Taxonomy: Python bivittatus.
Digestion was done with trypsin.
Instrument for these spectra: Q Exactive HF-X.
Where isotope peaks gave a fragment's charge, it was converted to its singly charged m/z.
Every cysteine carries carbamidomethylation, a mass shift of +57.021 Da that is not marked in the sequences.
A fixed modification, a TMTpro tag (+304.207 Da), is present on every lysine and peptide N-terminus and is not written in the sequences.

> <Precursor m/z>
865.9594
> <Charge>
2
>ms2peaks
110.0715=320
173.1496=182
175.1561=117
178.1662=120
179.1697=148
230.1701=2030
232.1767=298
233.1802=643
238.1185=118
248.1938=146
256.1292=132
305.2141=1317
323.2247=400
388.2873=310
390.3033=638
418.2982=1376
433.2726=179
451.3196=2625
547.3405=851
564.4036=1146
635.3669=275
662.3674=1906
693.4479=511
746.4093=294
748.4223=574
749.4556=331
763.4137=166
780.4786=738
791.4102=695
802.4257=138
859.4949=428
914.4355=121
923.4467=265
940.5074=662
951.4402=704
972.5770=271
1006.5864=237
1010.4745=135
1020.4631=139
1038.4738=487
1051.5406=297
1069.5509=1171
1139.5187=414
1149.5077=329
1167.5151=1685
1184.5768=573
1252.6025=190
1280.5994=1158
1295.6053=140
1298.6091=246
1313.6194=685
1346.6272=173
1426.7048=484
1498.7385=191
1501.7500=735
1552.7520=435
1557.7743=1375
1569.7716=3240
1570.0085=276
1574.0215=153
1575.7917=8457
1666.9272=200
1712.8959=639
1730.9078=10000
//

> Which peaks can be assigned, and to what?
y1 +K (451.32); y2 +L (564.40); y3 +E (693.45); y4 +S (780.48); y5 +C (940.51); y6 +E (1069.55); y7 +D (1184.58); y8 +E (1313.62); b1 +L (418.30); b2 +E (547.34); b3 +D (662.37); b4 +E (791.41); b5 +C (951.44); b6 +S (1038.47); b7 +E (1167.52); b8 +L (1280.60); y6-H2O (1051.54); y8-H2O (1295.61); b6-H2O (1020.46); b7-H2O (1149.51); a1 (390.30); a4 (763.41); a5 (923.45); a6 (1010.47); a7 (1139.52); a8 (1252.60); prec (1730.91); tag ion (305.21)

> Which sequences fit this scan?
LEDECSELK (firm, 99%)